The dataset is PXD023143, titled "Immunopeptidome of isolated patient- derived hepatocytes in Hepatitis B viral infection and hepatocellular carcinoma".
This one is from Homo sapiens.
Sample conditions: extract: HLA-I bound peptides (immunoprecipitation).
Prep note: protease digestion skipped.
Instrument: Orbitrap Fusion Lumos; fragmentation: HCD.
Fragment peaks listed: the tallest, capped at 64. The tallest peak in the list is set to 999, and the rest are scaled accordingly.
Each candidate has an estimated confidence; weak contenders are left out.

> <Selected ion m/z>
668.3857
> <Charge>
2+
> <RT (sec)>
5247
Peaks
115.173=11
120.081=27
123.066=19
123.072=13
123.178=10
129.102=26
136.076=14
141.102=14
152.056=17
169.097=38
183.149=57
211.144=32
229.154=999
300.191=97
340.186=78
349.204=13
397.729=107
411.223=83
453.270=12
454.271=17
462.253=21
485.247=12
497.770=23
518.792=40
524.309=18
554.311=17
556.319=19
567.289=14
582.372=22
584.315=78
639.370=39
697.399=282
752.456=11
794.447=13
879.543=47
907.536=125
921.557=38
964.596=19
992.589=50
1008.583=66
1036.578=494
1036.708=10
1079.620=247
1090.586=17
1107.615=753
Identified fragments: 229.15 -> y2 | 300.19 -> y3 | 639.37 -> y6 | 752.46 -> y7 | 485.25 -> b4 | 584.32 -> b5 | 697.40 -> b6 | 349.20 -> b6^2+ | 794.45 -> b7 | 397.73 -> b7^2+ | 907.54 -> b8 | 454.27 -> b8^2+ | 1036.58 -> b9 | 518.79 -> b9^2+ | 1107.62 -> b10 | 554.31 -> b10^2+ | 211.14 -> y2-H2O | 411.22 -> y4-H2O | 524.31 -> y5-H2O | 567.29 -> b5-NH3 | 1090.59 -> b10-NH3 | 556.32 -> a5 | 879.54 -> a8 | 1008.58 -> a9 | 1079.62 -> a10 | 141.10 -> int AP-CO | 169.10 -> int AP | 340.19 -> int PIE | 453.27 -> int LPIE
Rank 1: DNRVVLPIEAPI (prob. 99%)
Calculated monoisotopic mass: 1334.7558 Da | Explained intensity: 91% | Cleavages seen: 7 of 11 | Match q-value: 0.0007 | Protein's organism: Homo sapiens | Observed mass: 1334.757 Da | Residues the ladder does not order: D1-V4, P11-I12